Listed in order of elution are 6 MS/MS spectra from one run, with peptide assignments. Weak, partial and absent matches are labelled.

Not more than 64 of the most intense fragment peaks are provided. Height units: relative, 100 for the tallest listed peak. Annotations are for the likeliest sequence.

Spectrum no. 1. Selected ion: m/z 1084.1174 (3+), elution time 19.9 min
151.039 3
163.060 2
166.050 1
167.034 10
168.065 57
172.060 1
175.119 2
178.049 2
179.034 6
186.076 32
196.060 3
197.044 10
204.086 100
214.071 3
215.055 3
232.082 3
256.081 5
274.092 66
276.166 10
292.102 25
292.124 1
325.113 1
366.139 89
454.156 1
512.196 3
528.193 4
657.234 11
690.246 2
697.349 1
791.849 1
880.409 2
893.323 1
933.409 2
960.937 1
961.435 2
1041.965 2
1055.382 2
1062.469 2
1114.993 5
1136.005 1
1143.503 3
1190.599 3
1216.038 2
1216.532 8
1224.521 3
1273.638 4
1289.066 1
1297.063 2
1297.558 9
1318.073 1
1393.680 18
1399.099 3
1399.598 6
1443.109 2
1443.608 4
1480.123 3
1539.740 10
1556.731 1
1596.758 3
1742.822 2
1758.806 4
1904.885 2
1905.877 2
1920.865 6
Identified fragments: 175.119 y1 +R, 276.166 y2 +T, 961.435 y9-17, 168.065 HexNAc-2H2O, 186.076 HexNAc-H2O, 204.086 HexNAc, 274.092 NeuAc-H2O, 292.102 NeuAc, 366.139 HexHexNAc, 512.196 HexHexNAcFuc, 528.193 Hex2HexNAc, 657.234 HexHexNAcNeuAc, 697.349 Y1^2, 960.937 Y4^2, 1041.965 Y5^2, 1190.599 Y0, 1393.680 Y1, 1539.740 Y1+Fuc, 1596.758 Y2, 1742.822 Y2+Fuc, 1758.806 Y3, 1920.865 Y4
Sequences that fit:
- VLVSN[Glycan:HexNAc4Hex5Fuc1NeuAc1]ASEDTR | very likely, 90%
Matched intensity: 78% | Cleavages seen: 2 of 10 | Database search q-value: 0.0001

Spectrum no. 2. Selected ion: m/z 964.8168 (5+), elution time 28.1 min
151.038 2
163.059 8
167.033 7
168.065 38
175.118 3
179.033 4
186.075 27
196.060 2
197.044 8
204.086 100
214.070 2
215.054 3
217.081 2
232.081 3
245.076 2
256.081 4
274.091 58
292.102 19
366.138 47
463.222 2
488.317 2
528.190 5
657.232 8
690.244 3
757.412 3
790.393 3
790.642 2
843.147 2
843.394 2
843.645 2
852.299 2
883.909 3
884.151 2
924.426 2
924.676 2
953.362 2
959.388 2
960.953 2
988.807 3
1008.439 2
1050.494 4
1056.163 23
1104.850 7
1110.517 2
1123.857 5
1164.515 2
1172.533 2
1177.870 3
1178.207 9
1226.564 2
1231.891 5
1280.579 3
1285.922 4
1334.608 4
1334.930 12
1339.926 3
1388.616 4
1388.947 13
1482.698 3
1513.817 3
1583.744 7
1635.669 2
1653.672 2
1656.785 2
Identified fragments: -
Sequences that fit: unknown

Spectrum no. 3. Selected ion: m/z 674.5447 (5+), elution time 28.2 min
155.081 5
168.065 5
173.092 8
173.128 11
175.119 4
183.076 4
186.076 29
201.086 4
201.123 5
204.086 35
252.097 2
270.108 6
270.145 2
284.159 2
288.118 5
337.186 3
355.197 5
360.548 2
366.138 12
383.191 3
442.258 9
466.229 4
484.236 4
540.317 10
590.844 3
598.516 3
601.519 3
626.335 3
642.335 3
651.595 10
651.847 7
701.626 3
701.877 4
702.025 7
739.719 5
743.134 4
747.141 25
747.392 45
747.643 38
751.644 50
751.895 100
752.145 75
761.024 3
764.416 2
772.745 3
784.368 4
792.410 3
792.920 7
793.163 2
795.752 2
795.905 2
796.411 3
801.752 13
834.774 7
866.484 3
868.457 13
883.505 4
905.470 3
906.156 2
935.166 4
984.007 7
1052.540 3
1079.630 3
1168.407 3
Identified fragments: 175.119 y1 +R, 883.505 y8, 442.258 y8^2, 1079.630 y10 +PV, 540.317 y10^2, 360.548 y10^3, 590.844 y11^2 +T, 764.416 y14^2 +PSY, 792.920 y15^2 +G, 984.007 y19^2, 1052.540 y20^2 +H, 702.025 y20^3, 739.719 y21^3 +L, 772.745 y22^3 +V, 801.752 y23^3 +S, 834.774 y24^3 +V, 868.457 y25^3 +T, 906.156 y26^3 +I, 935.166 y27^3 +S, 201.086 b2 +EA, 288.118 b3 +S, 866.484 y8-17, 183.076 b2-18, 270.108 b3-18, 383.191 b4-18, 484.236 b5-18, 173.092 a2, 168.065 HexNAc-2H2O, 186.076 HexNAc-H2O, 204.086 HexNAc, 366.138 HexHexNAc, 601.519 Y0^5, 751.644 Y0^4, 155.081 int GP, 173.128 int SI-28, 201.123 int SI, 751.895 Y0^4+i, 752.145 Y0^4+2i
Sequences that fit:
- EASITVSVLHGTHSGPSYTPVPGSTRPIR, carrying O-linked sugar of composition HexNAc1Hex1 (+365.132 Da) at an undetermined site | very likely, 90%

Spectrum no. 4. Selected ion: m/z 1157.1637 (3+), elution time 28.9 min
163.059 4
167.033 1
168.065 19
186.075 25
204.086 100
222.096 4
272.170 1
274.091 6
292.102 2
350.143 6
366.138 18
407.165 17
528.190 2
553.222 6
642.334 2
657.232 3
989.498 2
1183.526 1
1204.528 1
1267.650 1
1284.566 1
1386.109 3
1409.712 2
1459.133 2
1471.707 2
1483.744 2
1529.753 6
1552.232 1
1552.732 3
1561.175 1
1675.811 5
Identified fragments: 272.170 y2 +PR, 642.334 y5 +PWS, 168.065 HexNAc-2H2O, 186.075 HexNAc-H2O, 204.086 HexNAc, 274.091 NeuAc-H2O, 292.102 NeuAc, 366.138 HexHexNAc, 528.190 Hex2HexNAc, 657.232 HexHexNAcNeuAc, 1529.753 Y1, 1675.811 Y1+Fuc
Sequences that fit:
- LEN[Glycan:HexNAc6Hex3Fuc1NeuAc1]ITNPWSPR via the M+1 peak | very likely, 90%
Matched intensity: 76% | Cleavages seen: 2 of 10 | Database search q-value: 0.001

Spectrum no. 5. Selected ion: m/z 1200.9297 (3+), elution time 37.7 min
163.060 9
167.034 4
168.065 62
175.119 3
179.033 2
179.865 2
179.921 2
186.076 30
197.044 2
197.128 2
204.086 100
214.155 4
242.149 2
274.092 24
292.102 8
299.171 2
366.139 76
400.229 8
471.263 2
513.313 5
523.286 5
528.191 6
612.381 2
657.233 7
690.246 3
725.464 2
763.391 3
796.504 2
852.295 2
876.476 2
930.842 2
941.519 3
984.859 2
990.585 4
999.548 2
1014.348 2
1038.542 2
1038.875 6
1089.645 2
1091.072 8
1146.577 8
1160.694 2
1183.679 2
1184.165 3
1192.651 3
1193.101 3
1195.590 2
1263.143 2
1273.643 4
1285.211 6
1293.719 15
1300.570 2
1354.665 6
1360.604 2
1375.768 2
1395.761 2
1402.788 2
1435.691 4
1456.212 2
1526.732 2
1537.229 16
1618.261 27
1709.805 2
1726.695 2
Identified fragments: 175.119 y1 +R, 400.229 y4 +PAG, 513.313 y5 +L, 612.381 y6 +V, 725.464 y7 +L, 796.504 y8 +A, 990.585 y10 +GH, 1089.645 y11 +V, 1160.694 y12 +A, 1375.768 y14 +NT, 242.149 b2 +QL, 523.286 b5-17, 214.155 a2, 168.065 HexNAc-2H2O, 186.076 HexNAc-H2O, 204.086 HexNAc, 366.139 HexHexNAc, 528.191 Hex2HexNAc, 1038.542 Y4^3, 1293.719 Y1^2, 299.171 int INA, 1038.875 Y4^3+i
Sequences that fit:
- QLINALQINNTAVGHALVLPAGR carrying about 1216 Da of N-glycan of unsettled composition, taking the precursor as the M+1 isotope peak | very likely, 90%

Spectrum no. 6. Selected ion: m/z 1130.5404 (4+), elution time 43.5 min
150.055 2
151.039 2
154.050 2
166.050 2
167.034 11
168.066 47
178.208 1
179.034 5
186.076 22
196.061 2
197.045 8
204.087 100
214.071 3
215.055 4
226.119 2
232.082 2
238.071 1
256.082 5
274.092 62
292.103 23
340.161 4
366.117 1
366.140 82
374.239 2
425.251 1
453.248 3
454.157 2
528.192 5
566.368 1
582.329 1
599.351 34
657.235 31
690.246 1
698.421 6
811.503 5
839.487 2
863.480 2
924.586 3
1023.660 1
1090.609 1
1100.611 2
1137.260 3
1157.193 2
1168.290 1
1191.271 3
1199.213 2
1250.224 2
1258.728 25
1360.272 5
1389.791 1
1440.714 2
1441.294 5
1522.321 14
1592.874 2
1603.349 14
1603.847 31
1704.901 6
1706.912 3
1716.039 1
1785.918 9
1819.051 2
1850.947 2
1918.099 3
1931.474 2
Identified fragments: 374.239 y3 +NLK, 599.351 y5 +PQ, 698.421 y6 +V, 811.503 y7 +L, 924.586 y8 +I, 1023.660 y9 +V, 863.480 b8, 1090.609 b10 +NL, 1389.791 b13 +SLV, 582.329 y5-17, 168.066 HexNAc-2H2O, 186.076 HexNAc-H2O, 204.087 HexNAc, 274.092 NeuAc-H2O, 292.103 NeuAc, 366.140 HexHexNAc, 528.192 Hex2HexNAc, 657.235 HexHexNAcNeuAc, 839.487 Y1^3, 1157.193 Y0^2, 1258.728 Y1^2, 1360.272 Y2^2, 1441.294 Y3^2, 1522.321 Y4^2, 1603.349 Y5^2, 226.119 int PQ, 340.161 int PQN, 453.248 int PQNL, 1603.847 Y5^2+i
Sequences that fit:
- VGQLQLSHN[Glycan:HexNAc4Hex5NeuAc2]LSLVILVPQNLK via the M+1 peak | very likely, 90%
Matched intensity: 84% | Cleavages seen: 8 of 20 | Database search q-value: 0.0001

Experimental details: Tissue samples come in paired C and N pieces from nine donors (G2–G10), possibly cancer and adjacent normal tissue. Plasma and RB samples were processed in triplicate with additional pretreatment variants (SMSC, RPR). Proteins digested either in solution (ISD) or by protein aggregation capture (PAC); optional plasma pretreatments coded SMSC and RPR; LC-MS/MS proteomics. Enzyme used for proteolysis: trypsin. Fragmentation technique: HCD.